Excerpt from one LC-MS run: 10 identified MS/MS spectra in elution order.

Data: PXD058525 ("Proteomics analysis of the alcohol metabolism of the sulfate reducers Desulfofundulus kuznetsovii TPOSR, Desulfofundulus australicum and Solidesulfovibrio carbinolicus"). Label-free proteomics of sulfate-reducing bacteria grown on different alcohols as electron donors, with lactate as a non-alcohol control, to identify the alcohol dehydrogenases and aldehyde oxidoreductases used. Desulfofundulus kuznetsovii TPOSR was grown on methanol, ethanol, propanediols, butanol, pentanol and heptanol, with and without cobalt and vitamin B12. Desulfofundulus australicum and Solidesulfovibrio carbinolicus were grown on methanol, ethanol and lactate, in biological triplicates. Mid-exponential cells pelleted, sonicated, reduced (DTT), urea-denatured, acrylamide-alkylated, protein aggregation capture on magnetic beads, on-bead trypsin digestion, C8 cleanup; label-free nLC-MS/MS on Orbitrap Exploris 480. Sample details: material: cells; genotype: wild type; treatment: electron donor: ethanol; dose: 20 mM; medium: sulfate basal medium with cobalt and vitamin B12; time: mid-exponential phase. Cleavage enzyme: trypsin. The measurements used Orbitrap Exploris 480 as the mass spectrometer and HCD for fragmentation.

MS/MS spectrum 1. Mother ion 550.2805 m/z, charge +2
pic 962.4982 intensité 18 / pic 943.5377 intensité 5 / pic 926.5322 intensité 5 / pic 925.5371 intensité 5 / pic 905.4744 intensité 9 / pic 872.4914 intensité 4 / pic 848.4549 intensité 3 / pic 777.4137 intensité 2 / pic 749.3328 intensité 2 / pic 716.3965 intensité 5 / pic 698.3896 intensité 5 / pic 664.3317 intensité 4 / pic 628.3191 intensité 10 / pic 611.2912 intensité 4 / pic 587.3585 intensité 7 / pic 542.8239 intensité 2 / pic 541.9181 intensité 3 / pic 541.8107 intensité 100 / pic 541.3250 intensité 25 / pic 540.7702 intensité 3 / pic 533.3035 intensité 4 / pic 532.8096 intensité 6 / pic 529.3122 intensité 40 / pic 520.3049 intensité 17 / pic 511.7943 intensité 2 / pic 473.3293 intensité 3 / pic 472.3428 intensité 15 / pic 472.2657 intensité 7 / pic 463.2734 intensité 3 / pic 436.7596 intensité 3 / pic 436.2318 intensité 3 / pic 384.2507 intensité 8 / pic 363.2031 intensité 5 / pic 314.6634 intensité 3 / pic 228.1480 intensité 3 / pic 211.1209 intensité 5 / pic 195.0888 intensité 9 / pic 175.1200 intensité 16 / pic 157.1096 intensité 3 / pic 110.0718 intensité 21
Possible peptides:
1) HGGALSVDSTR (99%)
Order taken from the database: S6-D8, S9-T10
Assigned peaks:
Imm-H	110.0718
y(1)-H2O	157.1096
y(1)	175.1200
b(2)	195.0888
y(3)	363.2031
b(5)	436.2318
y(6)	664.3317
y(7)	777.4137
y(8)	848.4549
y(9)	905.4744
y(10)	962.4982
Apparently also in the isolation window: ARREDILAR (2+, m/z 550.32): b(2) 228.1480, b(3) 384.2507, y(5) 587.3585, b(5) 628.3191, y(6) 716.3965

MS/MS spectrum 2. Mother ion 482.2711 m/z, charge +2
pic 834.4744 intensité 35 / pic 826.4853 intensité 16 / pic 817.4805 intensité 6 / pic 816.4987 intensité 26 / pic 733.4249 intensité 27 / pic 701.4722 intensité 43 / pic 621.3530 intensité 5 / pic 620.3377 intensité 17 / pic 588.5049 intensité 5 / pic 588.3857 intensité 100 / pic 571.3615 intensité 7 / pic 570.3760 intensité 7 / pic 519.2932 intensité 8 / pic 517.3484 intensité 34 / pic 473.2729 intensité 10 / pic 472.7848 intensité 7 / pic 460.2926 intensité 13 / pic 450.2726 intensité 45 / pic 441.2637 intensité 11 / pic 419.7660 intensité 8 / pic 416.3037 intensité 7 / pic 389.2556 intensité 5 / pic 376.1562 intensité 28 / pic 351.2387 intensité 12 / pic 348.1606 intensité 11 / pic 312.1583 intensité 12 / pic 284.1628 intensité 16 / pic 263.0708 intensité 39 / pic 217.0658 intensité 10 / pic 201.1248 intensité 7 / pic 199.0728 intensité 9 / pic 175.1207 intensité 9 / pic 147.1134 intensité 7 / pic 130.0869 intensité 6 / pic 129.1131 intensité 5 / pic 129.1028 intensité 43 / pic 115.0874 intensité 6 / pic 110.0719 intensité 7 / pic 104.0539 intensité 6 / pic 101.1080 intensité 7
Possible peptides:
1) M(+15.99)DIATLRK (99%)
Order taken from the database: L6-R7
Assigned peaks:
Imm-K	101.1080
Imm-M	104.0539
y(1)-H2O	129.1028
Imm-R	129.1131
y(1)-NH3	130.0869
y(1)	147.1134
b(2)-CH4SO	199.0728
b(2)	263.0708
b(3)-CH4SO	312.1583
a(3)	348.1606
y(6)²⁺	351.2387
b(3)	376.1562
y(3)	416.3037
precursor-CH4SO²⁺	450.2726
y(4)	517.3484
y(5)-H2O	570.3760
y(5)-NH3	571.3615
y(5)	588.3857
y(6)	701.4722
y(7)	816.4987
Apparently also in the isolation window: KTLTSSLGR (2+, m/z 481.79): y(1) 175.1207, y(5) 519.2932, y(6) 620.3377, y(7) 733.4249, y(8) 834.4744

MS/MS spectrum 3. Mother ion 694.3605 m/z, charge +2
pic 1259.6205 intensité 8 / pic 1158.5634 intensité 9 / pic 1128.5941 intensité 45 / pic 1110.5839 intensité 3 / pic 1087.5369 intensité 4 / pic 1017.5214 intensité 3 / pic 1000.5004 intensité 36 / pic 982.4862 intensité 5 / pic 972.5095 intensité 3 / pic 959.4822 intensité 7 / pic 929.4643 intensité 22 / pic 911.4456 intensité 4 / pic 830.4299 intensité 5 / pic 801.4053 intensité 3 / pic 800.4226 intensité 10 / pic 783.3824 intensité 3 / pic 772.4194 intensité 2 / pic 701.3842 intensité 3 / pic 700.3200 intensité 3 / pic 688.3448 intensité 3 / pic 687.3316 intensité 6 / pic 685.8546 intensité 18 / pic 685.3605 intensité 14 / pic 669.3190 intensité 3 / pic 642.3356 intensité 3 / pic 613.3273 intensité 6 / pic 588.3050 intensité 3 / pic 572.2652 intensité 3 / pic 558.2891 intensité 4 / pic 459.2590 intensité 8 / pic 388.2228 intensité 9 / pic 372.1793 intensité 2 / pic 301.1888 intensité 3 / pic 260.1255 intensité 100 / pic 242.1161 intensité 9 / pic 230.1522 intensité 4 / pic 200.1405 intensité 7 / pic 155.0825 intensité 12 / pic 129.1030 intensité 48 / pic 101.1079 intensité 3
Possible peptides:
1) KTAQEELEAKPGS (99%)
Order taken from the database: G12-S13
Assigned peaks:
a(1)	101.1079
internal PG	155.0825
internal AK	200.1405
b(2)	230.1522
y(3)-H2O	242.1161
y(3)	260.1255
b(3)	301.1888
internal EEL	372.1793
y(4)	388.2228
y(5)	459.2590
b(5)	558.2891
y(6)	588.3050
b(11)²⁺	613.3273
b(6)-H2O	669.3190
precursor-H2O²⁺	685.3605
precursor-NH3²⁺	685.8546
b(6)	687.3316
y(7)	701.3842
a(7)	772.4194
b(7)-NH3	783.3824
b(7)	800.4226
y(8)	830.4299
b(8)-H2O	911.4456
b(8)	929.4643
y(9)	959.4822
a(9)	972.5095
b(9)-H2O	982.4862
b(9)	1000.5004
y(10)	1087.5369
b(10)-H2O	1110.5839
b(10)	1128.5941
y(11)	1158.5634
y(12)	1259.6205

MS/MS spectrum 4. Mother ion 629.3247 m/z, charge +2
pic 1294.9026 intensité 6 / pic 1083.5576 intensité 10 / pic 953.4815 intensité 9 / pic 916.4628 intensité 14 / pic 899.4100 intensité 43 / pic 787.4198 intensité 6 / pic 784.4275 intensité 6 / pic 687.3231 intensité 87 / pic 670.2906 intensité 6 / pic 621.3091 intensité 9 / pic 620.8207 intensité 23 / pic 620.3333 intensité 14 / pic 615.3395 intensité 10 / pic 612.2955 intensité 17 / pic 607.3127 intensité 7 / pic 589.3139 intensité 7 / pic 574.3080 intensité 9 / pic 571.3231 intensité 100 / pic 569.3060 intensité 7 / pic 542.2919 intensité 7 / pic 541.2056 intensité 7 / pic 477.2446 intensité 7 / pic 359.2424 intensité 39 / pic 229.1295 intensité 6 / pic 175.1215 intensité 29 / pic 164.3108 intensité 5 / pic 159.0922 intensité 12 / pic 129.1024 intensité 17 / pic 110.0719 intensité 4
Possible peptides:
1) WTRQDPDIAR (90%)
Order taken from the database: W1-D5, P6-D7, I8-A9
Assigned peaks:
Imm-W	159.0922
y(1)	175.1215
y(2)-NH3	229.1295
y(3)	359.2424
y(8)-NH3²⁺	477.2446
y(5)	571.3231
precursor-NH3²⁺	620.8207
b(5)-NH3	670.2906
b(5)	687.3231
b(7)	899.4100
y(8)-NH3	953.4815

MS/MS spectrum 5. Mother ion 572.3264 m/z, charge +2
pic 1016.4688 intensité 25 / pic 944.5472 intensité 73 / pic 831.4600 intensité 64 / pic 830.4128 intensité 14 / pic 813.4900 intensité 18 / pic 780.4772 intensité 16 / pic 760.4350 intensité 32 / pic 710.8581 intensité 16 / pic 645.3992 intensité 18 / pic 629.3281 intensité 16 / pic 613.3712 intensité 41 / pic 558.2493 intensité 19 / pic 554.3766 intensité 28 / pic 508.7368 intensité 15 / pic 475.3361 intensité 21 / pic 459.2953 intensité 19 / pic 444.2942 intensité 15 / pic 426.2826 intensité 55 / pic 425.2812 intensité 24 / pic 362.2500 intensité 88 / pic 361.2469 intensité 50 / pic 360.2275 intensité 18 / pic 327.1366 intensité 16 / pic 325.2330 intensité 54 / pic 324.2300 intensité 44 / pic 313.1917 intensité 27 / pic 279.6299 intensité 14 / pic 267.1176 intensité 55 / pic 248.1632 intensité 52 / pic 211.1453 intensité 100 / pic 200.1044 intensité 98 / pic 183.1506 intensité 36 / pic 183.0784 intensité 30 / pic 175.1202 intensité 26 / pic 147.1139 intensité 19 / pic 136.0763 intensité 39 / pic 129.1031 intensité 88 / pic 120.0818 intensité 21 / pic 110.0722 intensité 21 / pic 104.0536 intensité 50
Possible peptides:
1) AQLADSVVAAAK (99%)
Order taken from the database: A1-Q2, S6-V7
Assigned peaks:
y(1)-H2O	129.1031
y(1)	147.1139
b(2)-NH3	183.0784
b(2)	200.1044
b(3)	313.1917
y(4)	360.2275
y(5)	459.2953
y(7)	645.3992
y(8)	760.4350
y(9)	831.4600
y(10)	944.5472

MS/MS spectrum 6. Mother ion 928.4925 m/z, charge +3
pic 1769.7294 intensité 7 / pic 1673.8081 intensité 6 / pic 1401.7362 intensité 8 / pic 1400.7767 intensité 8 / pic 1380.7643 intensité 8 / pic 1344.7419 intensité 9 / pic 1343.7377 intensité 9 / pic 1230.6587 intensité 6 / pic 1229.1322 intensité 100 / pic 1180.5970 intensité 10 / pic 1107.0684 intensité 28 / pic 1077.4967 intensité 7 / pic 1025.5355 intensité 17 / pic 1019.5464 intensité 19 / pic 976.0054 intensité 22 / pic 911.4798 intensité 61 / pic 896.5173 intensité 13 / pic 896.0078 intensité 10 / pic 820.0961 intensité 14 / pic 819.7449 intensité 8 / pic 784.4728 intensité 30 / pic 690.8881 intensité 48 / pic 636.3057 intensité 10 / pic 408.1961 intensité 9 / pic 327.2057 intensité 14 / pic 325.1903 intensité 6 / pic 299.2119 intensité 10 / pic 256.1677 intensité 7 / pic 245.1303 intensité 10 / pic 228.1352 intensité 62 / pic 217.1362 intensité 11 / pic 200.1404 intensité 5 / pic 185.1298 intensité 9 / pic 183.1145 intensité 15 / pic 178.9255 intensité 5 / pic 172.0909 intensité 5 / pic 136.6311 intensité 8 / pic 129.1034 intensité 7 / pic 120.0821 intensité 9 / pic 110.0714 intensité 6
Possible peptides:
1) GAVVPFYVEPGTADPDRLDPAALSAVR (90%)
Order taken from the database: G1-V3, P10-D14, P15-D19, P20-R27
Assigned peaks:
Imm-F	120.0821
internal AL	185.1298
a(3)	200.1404
internal PF-CO	217.1362
b(3)	228.1352
internal PF	245.1303
internal AAL	256.1677
a(4)	299.2119
b(4)	327.2057
internal PFY	408.1961
internal PFYVE	636.3057
y(13)²⁺	690.8881
y(8)	784.4728
y(18)²⁺	911.4798
y(19)²⁺	976.0054
y(20)²⁺	1025.5355
y(21)²⁺	1107.0684
y(22)²⁺	1180.5970
y(23)²⁺	1229.1322
y(13)	1380.7643

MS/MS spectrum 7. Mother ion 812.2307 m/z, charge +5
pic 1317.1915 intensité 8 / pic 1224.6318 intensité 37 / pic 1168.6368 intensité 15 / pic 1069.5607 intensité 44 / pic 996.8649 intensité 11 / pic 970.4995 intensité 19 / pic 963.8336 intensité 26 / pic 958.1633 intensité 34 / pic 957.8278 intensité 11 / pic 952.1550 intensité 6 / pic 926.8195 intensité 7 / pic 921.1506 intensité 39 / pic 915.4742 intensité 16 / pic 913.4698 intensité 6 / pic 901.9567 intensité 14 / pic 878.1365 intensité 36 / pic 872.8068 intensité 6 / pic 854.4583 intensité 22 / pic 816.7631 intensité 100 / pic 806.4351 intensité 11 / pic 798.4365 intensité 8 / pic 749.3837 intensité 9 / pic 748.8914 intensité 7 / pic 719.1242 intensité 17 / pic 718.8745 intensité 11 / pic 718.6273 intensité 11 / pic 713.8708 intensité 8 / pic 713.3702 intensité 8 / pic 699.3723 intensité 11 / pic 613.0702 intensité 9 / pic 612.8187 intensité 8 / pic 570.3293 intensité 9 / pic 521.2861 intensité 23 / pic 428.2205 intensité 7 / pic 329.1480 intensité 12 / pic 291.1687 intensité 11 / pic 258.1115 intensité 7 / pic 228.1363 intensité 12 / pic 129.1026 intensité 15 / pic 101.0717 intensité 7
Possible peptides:
1) AKEGAIEVDGVVQEALPNAMFRVELENGHEVLAHISGK (90%)
Order taken from the database: A1-I6, P17-I35, S36-K38
Assigned peaks:
Imm-Q	101.0717
y(1)-H2O	129.1026
internal VQ	228.1363
internal QE	258.1115
y(3)	291.1687
internal QEA	329.1480
internal VQEA	428.2205
b(6)	570.3293
b(7)	699.3723
b(14)²⁺	713.3702
b(14)²⁺+i	713.8708
b(15)²⁺	748.8914
b(8)	798.4365
y(22)³⁺	816.7631
y(23)³⁺	854.4583
y(24)³⁺	878.1365
b(9)	913.4698
y(25)³⁺	921.1506
y(26)³⁺	963.8336
b(10)	970.4995
y(27)³⁺	996.8649
b(11)	1069.5607
b(12)	1168.6368
y(22)²⁺	1224.6318

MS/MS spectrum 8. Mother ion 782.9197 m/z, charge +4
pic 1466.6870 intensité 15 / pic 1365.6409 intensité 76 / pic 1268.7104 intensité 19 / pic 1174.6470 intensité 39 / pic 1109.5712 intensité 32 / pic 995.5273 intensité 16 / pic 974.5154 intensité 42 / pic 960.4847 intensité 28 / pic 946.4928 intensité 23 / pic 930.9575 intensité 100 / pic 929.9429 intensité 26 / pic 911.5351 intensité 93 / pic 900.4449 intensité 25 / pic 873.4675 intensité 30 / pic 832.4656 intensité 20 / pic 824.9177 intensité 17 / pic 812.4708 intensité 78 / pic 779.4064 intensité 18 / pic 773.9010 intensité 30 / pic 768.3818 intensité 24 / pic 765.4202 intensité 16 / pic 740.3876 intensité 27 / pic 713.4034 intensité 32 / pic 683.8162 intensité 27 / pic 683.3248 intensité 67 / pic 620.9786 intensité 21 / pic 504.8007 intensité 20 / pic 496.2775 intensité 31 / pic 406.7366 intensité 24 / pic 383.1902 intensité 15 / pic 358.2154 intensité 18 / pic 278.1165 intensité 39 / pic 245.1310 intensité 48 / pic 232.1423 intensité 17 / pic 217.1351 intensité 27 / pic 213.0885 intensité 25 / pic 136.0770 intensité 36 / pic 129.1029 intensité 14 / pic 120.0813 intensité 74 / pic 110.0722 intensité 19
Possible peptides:
1) TGRDVLAVVPFLPDLGLPDEDSVTFKDGR (90%)
Order taken from the database: T1-A7, F11-L12, P13-D14, G16-L17, P18-D27, G28-R29
Assigned peaks:
Imm-F	120.0813
internal PD	213.0885
internal PF-CO	217.1351
y(2)	232.1423
internal PF	245.1310
internal PFL	358.2154
b(8)²⁺	406.7366
b(10)-NH3²⁺	496.2775
b(10)²⁺	504.8007
y(17)³⁺	620.9786
y(12)²⁺	683.3248
b(7)	713.4034
y(14)²⁺	768.3818
b(8)	812.4708
y(15)²⁺	824.9177
b(9)	911.5351
y(17)²⁺	930.9575
y(20)²⁺	1109.5712
y(12)	1365.6409

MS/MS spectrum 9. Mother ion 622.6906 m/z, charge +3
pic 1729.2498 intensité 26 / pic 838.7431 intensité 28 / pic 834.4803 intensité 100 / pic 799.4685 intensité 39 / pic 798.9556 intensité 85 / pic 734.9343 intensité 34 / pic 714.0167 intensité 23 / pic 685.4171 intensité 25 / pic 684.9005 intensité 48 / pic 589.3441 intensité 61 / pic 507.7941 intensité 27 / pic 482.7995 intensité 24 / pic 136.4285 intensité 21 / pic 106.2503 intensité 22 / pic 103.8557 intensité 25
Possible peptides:
1) TPAEVLQLVLDADLRGR (90%)
Order taken from the database: T1-P2, E4-V5, L6-L8, V9-R17
Assigned peaks:
y(9)²⁺	507.7941
y(12)²⁺	684.9005
y(14)²⁺	798.9556
y(15)²⁺	834.4803

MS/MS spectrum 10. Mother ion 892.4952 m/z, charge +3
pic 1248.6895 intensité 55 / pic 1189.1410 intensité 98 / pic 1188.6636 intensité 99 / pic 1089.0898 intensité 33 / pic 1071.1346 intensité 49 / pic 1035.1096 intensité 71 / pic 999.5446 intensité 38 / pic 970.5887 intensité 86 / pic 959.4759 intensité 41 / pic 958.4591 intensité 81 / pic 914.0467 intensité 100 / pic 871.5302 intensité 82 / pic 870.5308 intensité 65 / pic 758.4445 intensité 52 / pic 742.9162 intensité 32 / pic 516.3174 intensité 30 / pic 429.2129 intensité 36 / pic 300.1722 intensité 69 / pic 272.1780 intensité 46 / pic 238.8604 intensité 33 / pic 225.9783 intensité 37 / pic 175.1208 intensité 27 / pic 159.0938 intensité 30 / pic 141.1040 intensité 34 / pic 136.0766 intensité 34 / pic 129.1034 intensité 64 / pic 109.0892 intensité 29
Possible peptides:
1) LWEALQKEGMKLDYVIEILLDR (90%)
Order taken from the database: L1-W2, A4-L12, D13-V15, E17-I18, L19-D21
Assigned peaks:
Imm-Y	136.0766
Imm-W	159.0938
y(1)	175.1208
a(2)	272.1780
b(2)	300.1722
b(3)	429.2129
y(4)	516.3174
y(6)	758.4445
y(7)	871.5302
y(10)	1248.6895